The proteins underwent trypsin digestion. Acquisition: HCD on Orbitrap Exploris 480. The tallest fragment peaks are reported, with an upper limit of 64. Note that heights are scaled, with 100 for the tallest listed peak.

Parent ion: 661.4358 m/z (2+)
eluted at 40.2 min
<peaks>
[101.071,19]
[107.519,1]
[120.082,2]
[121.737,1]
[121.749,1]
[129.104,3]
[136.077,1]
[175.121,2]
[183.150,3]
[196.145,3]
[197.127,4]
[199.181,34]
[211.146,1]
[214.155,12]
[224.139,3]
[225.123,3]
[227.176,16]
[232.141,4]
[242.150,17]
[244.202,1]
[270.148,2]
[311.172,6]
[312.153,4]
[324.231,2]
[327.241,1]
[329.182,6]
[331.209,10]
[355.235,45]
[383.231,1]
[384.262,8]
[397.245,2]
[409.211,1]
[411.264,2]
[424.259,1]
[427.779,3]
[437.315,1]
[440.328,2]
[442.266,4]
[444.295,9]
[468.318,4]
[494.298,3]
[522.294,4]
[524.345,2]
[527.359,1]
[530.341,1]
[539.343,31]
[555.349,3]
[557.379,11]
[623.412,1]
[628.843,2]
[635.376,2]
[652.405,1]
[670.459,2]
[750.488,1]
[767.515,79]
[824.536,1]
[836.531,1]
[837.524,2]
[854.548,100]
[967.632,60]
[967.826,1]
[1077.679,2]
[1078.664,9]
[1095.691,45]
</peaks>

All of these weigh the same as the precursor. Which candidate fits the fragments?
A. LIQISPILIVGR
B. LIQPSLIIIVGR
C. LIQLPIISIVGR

Pick A, LIQISPILIVGR. Matched b and y fragment ions: 17 for A, 11 for B and 11 for C.

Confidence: secure
Annotated peaks: immonium Q (101.07) | y1 (175.12) | int. PI-CO (183.15) | a2 (199.18) | int. PI (211.15) | int. IQ-CO (214.16) | b2 (227.18) | y2 (232.14) | int. IQ (242.15) | int. QIS-H2O (311.17) | int. PIL (324.23) | a3 (327.24) | int. QIS (329.18) | y3 (331.21) | b3 (355.24) | y7(2+) (384.26) | int. ISPI (411.26) | y8(2+) (427.78) | int. PILI (437.32) | a4 (440.33) | int. IQIS (442.27) | y4 (444.30) | b4 (468.32) | a5 (527.36) | y10-H2O(2+) (539.34) | b5 (555.35) | y5 (557.38) | b6-NH3 (635.38) | b6 (652.41) | y6 (670.46) | y7-NH3 (750.49) | y7 (767.52) | y8-H2O (836.53) | y8-NH3 (837.52) | y8 (854.55) | y9 (967.63) | y10-H2O (1077.68) | y10-NH3 (1078.66) | y10 (1095.69)